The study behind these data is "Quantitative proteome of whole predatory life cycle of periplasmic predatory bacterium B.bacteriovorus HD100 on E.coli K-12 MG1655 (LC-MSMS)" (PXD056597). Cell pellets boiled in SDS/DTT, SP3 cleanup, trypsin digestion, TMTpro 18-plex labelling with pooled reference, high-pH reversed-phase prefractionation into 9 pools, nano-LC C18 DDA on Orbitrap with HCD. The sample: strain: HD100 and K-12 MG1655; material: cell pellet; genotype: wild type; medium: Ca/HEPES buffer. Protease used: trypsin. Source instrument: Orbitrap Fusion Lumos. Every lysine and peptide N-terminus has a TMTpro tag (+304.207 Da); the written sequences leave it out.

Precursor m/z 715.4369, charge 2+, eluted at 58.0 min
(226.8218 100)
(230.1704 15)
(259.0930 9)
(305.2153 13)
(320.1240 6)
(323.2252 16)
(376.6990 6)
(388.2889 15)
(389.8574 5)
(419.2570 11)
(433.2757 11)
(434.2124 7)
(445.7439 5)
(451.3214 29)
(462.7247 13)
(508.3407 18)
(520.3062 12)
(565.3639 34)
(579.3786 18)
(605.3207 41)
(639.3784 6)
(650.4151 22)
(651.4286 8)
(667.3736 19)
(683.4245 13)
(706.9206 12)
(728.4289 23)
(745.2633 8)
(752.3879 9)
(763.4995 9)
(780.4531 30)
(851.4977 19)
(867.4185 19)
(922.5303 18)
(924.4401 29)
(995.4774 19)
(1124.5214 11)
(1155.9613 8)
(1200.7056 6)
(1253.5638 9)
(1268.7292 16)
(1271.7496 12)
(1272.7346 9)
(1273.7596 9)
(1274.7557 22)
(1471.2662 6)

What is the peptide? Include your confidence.
NTFIAAGK [99%]

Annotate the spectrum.
451.3214: y1
508.3407: y2
579.3786: y3
650.4151: y4
763.4995: y5
419.2570: b1
520.3062: b2
667.3736: b3
780.4531: b4
851.4977: b5
922.5303: b6
639.3784: a3
706.9206: precursor-NH3++
305.2153: cleaved tag

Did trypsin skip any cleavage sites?
The peptide contains none.